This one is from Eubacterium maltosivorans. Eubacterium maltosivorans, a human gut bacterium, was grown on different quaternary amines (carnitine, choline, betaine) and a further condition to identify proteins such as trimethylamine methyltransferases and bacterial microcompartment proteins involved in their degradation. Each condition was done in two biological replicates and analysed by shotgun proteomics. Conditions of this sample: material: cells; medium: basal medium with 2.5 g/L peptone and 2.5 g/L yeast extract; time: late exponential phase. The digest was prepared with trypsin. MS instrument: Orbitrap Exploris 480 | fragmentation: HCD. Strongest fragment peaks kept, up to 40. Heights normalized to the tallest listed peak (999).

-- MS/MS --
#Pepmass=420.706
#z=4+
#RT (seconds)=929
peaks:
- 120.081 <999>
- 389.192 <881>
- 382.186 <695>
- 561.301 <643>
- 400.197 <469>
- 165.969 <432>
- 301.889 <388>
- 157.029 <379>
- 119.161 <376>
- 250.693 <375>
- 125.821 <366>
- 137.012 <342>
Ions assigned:
561.301	y4
389.192	y6 2+ +SE
400.197	b3 +HVY
382.186	b3-H2O
120.081	imm. F
Top hit: HVYFNELSEEEKR
Certainty: very likely
PTMs: none
Chemical formula: C74H110N20O25
Calculated monoisotopic mass: 1678.7951 Da
Explained intensity: 58%
Cleavages seen: 3 of 12
Organism: Eubacterium maltosivorans
Measured neutral mass: 1678.795 Da
Residues the ladder does not order: H1-Y3, F4-L7, S8-E9, E10-R13